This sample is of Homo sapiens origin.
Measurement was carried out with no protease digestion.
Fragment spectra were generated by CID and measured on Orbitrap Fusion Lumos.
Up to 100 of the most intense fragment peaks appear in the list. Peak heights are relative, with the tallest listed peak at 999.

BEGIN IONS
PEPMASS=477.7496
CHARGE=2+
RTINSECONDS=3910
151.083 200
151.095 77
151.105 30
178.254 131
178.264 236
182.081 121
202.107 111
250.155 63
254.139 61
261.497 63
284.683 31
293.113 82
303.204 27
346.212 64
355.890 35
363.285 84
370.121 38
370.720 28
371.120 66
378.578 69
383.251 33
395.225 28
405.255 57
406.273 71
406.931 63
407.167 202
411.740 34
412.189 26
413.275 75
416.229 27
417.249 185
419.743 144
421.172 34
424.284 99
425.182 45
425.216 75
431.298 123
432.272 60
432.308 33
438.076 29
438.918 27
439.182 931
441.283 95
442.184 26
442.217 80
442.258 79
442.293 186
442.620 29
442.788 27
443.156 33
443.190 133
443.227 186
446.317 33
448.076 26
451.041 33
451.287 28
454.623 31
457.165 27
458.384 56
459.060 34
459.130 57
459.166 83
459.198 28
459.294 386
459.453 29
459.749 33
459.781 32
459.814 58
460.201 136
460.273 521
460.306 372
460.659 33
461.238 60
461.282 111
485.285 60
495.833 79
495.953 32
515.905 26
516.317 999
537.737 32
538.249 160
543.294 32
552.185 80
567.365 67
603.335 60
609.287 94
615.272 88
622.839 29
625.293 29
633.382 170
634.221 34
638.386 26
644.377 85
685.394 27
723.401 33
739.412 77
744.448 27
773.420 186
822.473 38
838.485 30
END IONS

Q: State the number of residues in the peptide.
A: The peptide has 9 residues.

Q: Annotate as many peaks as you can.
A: 182.081 (y1+) | 439.182 (y4+) | 538.249 (y5+) | 609.287 (y6+) | 346.212 (b3+) | 417.249 (b4+) | 516.317 (b5+) | 644.377 (b7+) | 773.420 (b8+) | 293.113 (y2-H2O+) | 421.172 (y4-H2O+)

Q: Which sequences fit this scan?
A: FVVAVGAEY (prob. 0.99)

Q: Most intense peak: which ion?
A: mz=516.317; ion=b5+; description=the first 5 residues (FVVAV), charge 1+

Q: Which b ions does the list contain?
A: b3, b4, b5, b7 and b8.

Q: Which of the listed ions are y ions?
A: y1, y4, y5 and y6.

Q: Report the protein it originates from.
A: NADH dehydrogenase [ubiquinone] 1 beta subcomplex subunit 3 (NDUFB3, O43676), residues 78 to 86.